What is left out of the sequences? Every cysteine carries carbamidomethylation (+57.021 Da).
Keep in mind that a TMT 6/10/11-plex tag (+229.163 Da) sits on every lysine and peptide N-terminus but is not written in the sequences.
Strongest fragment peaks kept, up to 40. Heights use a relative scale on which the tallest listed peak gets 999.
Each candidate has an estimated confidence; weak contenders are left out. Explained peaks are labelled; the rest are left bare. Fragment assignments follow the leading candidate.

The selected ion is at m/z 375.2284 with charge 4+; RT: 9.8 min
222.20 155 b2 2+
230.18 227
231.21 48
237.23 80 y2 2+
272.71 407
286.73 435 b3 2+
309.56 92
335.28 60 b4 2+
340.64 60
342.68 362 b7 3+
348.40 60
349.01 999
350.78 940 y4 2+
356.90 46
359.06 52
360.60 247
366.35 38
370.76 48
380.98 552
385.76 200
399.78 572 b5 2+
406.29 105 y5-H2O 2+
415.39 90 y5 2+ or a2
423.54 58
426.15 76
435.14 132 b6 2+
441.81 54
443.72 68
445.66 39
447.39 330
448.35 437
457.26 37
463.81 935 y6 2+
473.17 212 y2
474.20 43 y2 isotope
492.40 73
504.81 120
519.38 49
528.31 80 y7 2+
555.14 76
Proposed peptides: {"GREPEARPK": "99%"}
Share of listed intensity explained: 48% | Bond coverage: 6 of 8 | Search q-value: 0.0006 | Protein match: E3 ubiquitin-protein ligase BRE1B (Rnf40, Q3U319) | Residues: 603-611 | Order taken from the database: G1-R2, P8-K9

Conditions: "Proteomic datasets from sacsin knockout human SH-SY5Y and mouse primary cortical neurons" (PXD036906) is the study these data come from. Organism of origin: Mus musculus. Enzymatic digestion was performed using trypsin. Precursor fragmentation: CID. Fragment m/z values are accurate only to about 0.5.